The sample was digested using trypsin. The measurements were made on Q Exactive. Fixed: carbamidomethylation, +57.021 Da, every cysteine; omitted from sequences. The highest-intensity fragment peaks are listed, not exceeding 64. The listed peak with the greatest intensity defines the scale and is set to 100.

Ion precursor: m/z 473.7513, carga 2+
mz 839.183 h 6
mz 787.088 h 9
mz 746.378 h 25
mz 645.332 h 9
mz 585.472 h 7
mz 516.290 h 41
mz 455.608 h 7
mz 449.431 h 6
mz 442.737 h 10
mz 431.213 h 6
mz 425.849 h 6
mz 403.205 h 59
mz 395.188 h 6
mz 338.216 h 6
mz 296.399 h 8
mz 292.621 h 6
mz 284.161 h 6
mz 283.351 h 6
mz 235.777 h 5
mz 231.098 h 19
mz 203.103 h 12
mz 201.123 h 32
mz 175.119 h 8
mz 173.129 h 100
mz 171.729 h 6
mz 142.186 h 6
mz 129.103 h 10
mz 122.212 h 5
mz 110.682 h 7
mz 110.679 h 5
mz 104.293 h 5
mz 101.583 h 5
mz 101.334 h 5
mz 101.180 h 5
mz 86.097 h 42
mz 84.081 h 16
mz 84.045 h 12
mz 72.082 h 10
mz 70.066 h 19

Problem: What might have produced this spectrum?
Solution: {"SITEIGGNR": "secure, 99%"}

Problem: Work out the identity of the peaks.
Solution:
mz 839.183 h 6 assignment none
mz 787.088 h 9 assignment none
mz 746.378 h 25 assignment y7
mz 645.332 h 9 assignment y6
mz 585.472 h 7 assignment none
mz 516.290 h 41 assignment y5
mz 455.608 h 7 assignment none
mz 449.431 h 6 assignment none
mz 442.737 h 10 assignment none
mz 431.213 h 6 assignment b4
mz 425.849 h 6 assignment none
mz 403.205 h 59 assignment y4
mz 395.188 h 6 assignment none
mz 338.216 h 6 assignment none
mz 296.399 h 8 assignment none
mz 292.621 h 6 assignment none
mz 284.161 h 6 assignment b3-H2O
mz 283.351 h 6 assignment none
mz 235.777 h 5 assignment none
mz 231.098 h 19 assignment TE internal
mz 203.103 h 12 assignment TE-CO internal
mz 201.123 h 32 assignment b2
mz 175.119 h 8 assignment y1
mz 173.129 h 100 assignment a2
mz 171.729 h 6 assignment none
mz 142.186 h 6 assignment none
mz 129.103 h 10 assignment none
mz 122.212 h 5 assignment none
mz 110.682 h 7 assignment none
mz 110.679 h 5 assignment none
mz 104.293 h 5 assignment none
mz 101.583 h 5 assignment none
mz 101.334 h 5 assignment none
mz 101.180 h 5 assignment none
mz 86.097 h 42 assignment immonium L/I
mz 84.081 h 16 assignment none
mz 84.045 h 12 assignment immonium E-H2O
mz 72.082 h 10 assignment none
mz 70.066 h 19 assignment none

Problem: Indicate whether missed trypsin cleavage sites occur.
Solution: None present.

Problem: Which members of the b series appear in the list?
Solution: b2 and b4.

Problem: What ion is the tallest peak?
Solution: The peak at m/z 173.129 is a2: the first 2 residues (SI), charge 1+, minus CO.

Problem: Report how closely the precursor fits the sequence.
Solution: Error +0.1 ppm vs. calculated m/z 473.7513.